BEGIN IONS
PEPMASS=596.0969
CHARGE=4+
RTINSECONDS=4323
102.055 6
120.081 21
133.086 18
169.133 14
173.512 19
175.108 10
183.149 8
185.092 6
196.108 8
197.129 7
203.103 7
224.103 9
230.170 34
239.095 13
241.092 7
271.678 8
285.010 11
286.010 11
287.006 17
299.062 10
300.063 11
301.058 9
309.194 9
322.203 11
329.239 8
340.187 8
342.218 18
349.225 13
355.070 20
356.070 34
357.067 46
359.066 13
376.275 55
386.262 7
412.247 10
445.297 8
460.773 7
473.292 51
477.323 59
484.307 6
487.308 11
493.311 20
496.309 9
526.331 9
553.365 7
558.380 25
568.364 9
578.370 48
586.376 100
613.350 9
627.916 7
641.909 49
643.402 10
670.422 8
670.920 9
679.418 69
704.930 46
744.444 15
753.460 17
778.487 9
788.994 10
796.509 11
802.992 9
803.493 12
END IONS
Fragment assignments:
* 376.275 = y1
* 477.323 = y2
* 578.370 = y3
* 679.418 = y4
* 778.487 = y5
* 329.239 = b1
* 386.262 = b2
* 473.292 = b3
* 586.376 = b4
* 796.509 = b6
* 641.909 = b8 2+
* 670.422 = b9 2+
* 744.444 = y10-H3PO4 2+
* 568.364 = b4-H2O
* 704.930 = b10-H3PO4 2+
* 753.460 = b11-H3PO4 2+
* 802.992 = b12-H3PO4 2+
* 445.297 = a3
* 558.380 = a4
* 169.133 = int. PV-CO
* 175.108 = int. TT-CO
* 185.092 = int. TT-H2O
* 197.129 = int. PV
* 203.103 = int. TT
* 340.187 = int. PLE
* 487.308 = int. EK[+229.1629]
* 102.055 = Imm-E
* 230.170 = tag ion
* 670.920 = b9 2+ iso1
* 803.493 = b12-H3PO4 2+ iso1
Candidate: [+229.1629]-VGSLPLEK[+229.1629]GS[+79.9663]PVTTTK[+229.1629] (firm, 99%)
Chemical formula: C95[13C]12H185N21[15N]3O33P; Theoretical neutral mass: 2380.3587 Da; Precursor mass error: -0.1 ppm; Bonds covered: 12 of 15; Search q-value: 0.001; Protein: G protein-regulated inducer of neurite outgrowth 1 (GPRIN1, Q7Z2K8); Location: 606-621; Residues whose order the peaks leave open: P5-L6, E7-K8, S10-P11

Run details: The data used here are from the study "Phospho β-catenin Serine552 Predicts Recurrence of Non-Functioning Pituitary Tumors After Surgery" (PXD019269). The sample under study is from Homo sapiens. Digestion of the proteins employed trypsin. Fragmentation was carried out by HCD, with LTQ Orbitrap as the instrument.